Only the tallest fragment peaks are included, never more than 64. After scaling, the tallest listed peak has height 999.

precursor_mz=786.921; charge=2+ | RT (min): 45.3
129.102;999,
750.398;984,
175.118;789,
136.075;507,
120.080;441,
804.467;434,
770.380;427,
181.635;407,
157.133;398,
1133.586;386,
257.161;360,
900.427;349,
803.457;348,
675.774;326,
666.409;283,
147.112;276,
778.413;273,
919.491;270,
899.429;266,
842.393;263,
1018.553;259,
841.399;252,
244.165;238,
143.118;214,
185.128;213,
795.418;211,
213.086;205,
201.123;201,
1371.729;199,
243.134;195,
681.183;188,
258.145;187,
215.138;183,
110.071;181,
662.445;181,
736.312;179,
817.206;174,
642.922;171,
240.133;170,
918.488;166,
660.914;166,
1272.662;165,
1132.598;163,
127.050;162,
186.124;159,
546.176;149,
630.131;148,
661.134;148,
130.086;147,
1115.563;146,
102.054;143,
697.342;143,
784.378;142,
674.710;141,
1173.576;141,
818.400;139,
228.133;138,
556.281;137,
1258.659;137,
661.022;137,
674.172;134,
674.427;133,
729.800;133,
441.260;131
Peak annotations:
y1	175.118
y6	674.427
y7	803.457
y8	918.488
y10	1132.598
b3	441.260
b4	556.281
b6	770.380
b7	899.429
y10-NH3	1115.563
a2	257.161
precursor-NH3++	778.413
E immonium	102.054
Plausible peptides: {"(+57.02)-NLRDVDEVSSLLR": 0.45}
Observed mass: 1571.827 Da

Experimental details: Taxonomy: Mus musculus. Recorded for this sample: material: keratinocytes; genotype: Cre-inducible TurboID-MAP3K1 transgenic. Protease: trypsin. These are HCD spectra acquired on Orbitrap Eclipse.